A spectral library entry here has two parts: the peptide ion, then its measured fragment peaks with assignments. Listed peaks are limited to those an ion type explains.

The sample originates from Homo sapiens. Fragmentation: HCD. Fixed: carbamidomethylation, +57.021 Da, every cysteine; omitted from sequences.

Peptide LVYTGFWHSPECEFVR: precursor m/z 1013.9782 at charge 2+
[1023.457,100] [y8+]
[1160.516,87] [y9+]
[936.425,84] [y7+]
[175.119,45] [y1+]
[1346.593,45] [y10+]
[136.076,43] [immonium Y]
[120.081,34] [immonium F]
[907.903,32] [y14++]
[213.160,31] [b2+]
[185.165,28] [a2+]
[1005.475,26] [precursor-NH3++]
[110.072,21] [immonium H]
[1550.693,21] [y12+]
[1004.504,19] [b8+]
[826.370,16] [y13++]
[1004.970,16] [precursor-H2O++]
[159.092,15] [immonium W]
[1091.530,13] [b9+]
[1493.665,12] [y11+]
[265.118,12] [internal YT]
[710.328,10] [y5+]
[775.842,10] [y12++]
[957.438,10] [y15++]
[1651.734,10] [y13+]
[421.254,9] [y3+]
[673.798,8] [y10++]
[581.262,8] [y9++ isotope]
[867.434,8] [b7+]
[158.092,8] [y1-NH3+]
[376.225,8] [b3+]
[324.146,8] [internal WH]
[580.760,8] [y9++]
[976.507,7] [a8+]
[306.146,5] [internal TGF]
[898.901,4] [y14-H2O++]
[237.123,4] [internal YT-CO]
Posterior probability: 0.99

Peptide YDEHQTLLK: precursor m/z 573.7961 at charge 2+
[147.113,100] [y1+]
[199.181,99] [internal LL-CO]
[565.285,63] [precursor-NH3++]
[136.076,63] [immonium Y]
[564.786,59] [precursor-H2O++]
[434.749,58] [y7++]
[129.103,56] [y1-H2O+]
[425.745,51] [y7-H2O++]
[492.263,50] [y8++]
[260.199,43] [y2+]
[130.087,40] [y1-NH3+]
[602.391,40] [y5+]
[739.448,39] [y6+]
[279.099,37] [b2+]
[887.393,37] [b7+]
[227.176,35] [internal LL]
[868.491,29] [y7+]
[110.072,28] [immonium H]
[251.104,21] [a2+]
[774.306,20] [b6+]
[474.331,17] [y4+]
[673.266,16] [b5+]
[370.228,16] [y6++]
[215.139,16] [internal TL]
[545.202,14] [b4+]
[373.282,14] [y3+]
[983.512,8] [y8+]
[267.110,7] [internal EH]
[242.187,6] [y2-H2O+]
[585.361,6] [y5-NH3+]
[517.207,5] [a4+]
[408.141,5] [b3+]
Posterior probability: 0.99